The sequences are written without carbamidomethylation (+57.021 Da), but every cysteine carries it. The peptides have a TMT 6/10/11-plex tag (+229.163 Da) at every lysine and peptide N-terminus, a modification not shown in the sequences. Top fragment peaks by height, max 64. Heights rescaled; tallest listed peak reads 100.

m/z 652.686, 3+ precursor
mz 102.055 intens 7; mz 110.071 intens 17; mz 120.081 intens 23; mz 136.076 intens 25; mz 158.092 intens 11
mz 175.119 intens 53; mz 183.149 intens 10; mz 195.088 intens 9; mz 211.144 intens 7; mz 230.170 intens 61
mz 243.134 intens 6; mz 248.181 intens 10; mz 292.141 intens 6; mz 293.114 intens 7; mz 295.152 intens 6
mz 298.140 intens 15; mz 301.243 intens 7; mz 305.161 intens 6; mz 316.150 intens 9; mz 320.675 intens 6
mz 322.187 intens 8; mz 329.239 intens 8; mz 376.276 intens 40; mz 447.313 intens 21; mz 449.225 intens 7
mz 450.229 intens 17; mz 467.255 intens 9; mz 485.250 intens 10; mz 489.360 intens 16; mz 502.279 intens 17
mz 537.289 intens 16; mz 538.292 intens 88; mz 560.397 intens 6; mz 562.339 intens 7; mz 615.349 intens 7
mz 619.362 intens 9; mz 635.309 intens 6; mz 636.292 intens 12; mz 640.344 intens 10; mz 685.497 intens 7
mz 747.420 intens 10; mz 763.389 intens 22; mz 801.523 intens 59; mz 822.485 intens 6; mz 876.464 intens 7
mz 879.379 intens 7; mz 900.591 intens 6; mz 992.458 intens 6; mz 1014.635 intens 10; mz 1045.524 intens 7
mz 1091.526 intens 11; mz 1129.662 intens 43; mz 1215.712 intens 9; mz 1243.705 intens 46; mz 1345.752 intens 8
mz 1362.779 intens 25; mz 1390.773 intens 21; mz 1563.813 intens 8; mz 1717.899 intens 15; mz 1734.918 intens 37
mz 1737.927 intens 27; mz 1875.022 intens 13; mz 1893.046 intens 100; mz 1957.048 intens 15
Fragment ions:
y1 +R	175.119
y2 +F	322.187
b1 +V	329.239
b3 +KD	801.523
b4 +V	900.591
b5 +N	1014.635
b6 +D	1129.662
b7 +N	1243.705
b8 +F	1390.773
y1-NH3	158.092
y2-NH3	305.161
y4-CH4SO	502.279
y6-CH4SO	763.389
y8-CH4SO	992.458
y9-CH4SO	1091.526
y11-CH4SO	1563.813
a1	301.243
a7	1215.712
a8	1362.779
Imm-F	120.081
intact tag	230.170
Leading candidate: VKDVNDNFPM[Oxidation]FR
How sure: 0.99
Calculated monoisotopic mass: 1955.0341 Da; From protein: Desmoglein-3 (DSG3, P32926); Species: Homo sapiens; Measured neutral mass: 1955.036 Da; Stretches of unproven order: K2-D3, P9-M10

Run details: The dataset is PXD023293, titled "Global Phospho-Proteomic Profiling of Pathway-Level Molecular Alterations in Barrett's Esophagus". Sampled organism(s): Homo sapiens. Sample details: material: esophageal biopsy; multiplexed: Barrett's esophagus, paired adjacent normal and non-Barrett's control biopsies. The proteins were cleaved with trypsin. Mass spectrometer used: Q Exactive HF-X. Charge deconvolution was applied to those fragments whose charge was readable.